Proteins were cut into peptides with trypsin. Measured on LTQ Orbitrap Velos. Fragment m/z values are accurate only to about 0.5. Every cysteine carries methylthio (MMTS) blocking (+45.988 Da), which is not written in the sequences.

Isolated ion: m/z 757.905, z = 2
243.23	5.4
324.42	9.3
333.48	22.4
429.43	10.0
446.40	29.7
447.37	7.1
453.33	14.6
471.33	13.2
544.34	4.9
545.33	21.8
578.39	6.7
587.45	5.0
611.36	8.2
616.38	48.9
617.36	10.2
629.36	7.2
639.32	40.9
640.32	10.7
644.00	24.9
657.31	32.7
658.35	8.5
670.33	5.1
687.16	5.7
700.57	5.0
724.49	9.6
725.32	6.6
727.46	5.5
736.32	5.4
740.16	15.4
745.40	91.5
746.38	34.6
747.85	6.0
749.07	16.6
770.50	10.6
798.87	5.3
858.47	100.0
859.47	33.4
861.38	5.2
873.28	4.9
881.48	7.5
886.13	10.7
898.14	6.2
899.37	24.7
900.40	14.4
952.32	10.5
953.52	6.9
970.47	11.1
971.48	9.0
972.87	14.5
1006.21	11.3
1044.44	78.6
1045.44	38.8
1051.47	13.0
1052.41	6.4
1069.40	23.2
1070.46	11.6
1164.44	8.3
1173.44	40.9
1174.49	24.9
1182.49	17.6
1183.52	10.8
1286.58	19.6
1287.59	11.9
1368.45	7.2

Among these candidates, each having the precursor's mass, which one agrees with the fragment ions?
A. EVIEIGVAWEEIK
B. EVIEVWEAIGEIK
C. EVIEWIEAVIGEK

Answer: C (EVIEWIEAVIGEK).

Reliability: near certain, 99%
Assignments:
446.40 → y_4+
545.33 → y_5+
616.38 → y_6+
745.40 → y_7+
858.47 → y_8+
1044.44 → y_9+
1173.44 → y_10+
587.45 → y_10++
1286.58 → y_11+
644.00 → y_11++
471.33 → b_4+
657.31 → b_5+
770.50 → b_6+
899.37 → b_7+
970.47 → b_8+
1069.40 → b_9+
1182.49 → b_10+
727.46 → y_7-H2O+
578.39 → y_10-H2O++
453.33 → b_4-H2O+
639.32 → b_5-H2O+
881.48 → b_7-H2O+
952.32 → b_8-H2O+
1051.47 → b_9-H2O+
629.36 → a_5+
749.07 → precursor-H2O++
447.37 → y_4+ isotope
617.36 → y_6+ isotope
640.32 → b_5-H2O+ isotope
658.35 → b_5+ isotope
746.38 → y_7+ isotope
859.47 → y_8+ isotope
900.40 → b_7+ isotope
1045.44 → y_9+ isotope
1052.41 → b_9-H2O+ isotope
1070.46 → b_9+ isotope
1174.49 → y_10+ isotope
1183.52 → b_10+ isotope
1287.59 → y_11+ isotope